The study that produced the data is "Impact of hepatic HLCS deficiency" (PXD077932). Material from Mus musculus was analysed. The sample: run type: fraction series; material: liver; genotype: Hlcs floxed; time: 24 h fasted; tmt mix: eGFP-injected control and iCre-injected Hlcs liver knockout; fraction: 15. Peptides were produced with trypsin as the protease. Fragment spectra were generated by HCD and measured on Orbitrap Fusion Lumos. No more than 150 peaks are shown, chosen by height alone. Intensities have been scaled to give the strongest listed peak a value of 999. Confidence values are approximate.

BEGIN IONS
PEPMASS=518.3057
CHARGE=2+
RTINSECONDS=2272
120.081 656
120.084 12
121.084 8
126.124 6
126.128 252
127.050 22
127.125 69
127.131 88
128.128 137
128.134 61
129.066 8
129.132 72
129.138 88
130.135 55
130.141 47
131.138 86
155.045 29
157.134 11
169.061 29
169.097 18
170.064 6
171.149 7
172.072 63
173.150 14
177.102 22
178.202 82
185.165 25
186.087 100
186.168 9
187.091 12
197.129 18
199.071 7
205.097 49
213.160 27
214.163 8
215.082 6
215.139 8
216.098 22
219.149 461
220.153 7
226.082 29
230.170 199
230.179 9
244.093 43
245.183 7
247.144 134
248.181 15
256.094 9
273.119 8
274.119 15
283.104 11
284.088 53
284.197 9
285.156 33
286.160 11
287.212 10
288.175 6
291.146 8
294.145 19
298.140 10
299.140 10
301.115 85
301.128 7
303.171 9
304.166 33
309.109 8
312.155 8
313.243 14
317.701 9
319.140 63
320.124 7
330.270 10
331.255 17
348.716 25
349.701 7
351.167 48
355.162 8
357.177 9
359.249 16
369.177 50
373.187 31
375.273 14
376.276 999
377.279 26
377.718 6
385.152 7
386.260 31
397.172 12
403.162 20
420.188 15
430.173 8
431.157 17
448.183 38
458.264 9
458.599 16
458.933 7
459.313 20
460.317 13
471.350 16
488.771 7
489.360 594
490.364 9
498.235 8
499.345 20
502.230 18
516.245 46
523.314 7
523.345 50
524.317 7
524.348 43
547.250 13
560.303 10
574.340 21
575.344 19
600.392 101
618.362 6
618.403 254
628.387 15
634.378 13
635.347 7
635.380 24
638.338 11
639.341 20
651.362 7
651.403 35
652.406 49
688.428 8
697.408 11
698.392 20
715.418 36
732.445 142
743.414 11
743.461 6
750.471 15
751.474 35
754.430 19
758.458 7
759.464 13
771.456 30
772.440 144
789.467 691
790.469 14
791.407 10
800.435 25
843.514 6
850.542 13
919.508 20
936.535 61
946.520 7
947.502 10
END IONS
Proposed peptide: VFGNEIK[TMT6plex]
Estimated confidence: almost certain, 99%
Modified residues: a TMT 6/10/11-plex tag on K7
Chemical formula: C45[13C]4H79N10[15N]O13
Calculated mass: 1034.5963 Da
Precursor error: +0.5 ppm
Bond coverage: 6 of 6
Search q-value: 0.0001
Protein's organism: Mus musculus
Neutral mass: 1034.597 Da
Interpreted peaks:
  120.081 imm(F)
  121.084 imm(F) M+1
  126.124 reporter ion
  126.128 reporter ion
  127.125 reporter ion
  127.131 reporter ion
  128.128 reporter ion
  128.134 reporter ion
  129.132 reporter ion
  129.138 reporter ion
  130.135 reporter ion
  130.141 reporter ion
  131.138 reporter ion
  172.072 GN internal
  177.102 FG-CO internal
  205.097 FG internal
  216.098 NE-CO internal
  219.149 a2
  220.153 a2 M+1
  226.082 NE-H2O internal
  230.170 cleaved tag
  244.093 NE internal
  247.144 b2
  283.104 GNE-H2O internal
  301.115 GNE internal
  304.166 b3
  319.140 FGN internal
  357.177 NEI internal
  359.249 y1-NH3
  376.276 y1
  377.279 y1 M+1
  448.183 FGNE internal
  471.350 y2-H2O
  489.360 y2
  490.364 y2 M+1
  547.250 b5
  600.392 y3-H2O
  618.403 y3
  715.418 y4-NH3
  732.445 y4
  771.456 y5-H2O
  772.440 y5-NH3
  789.467 y5
  790.469 y5 M+1
  919.508 y6-NH3
  936.535 y6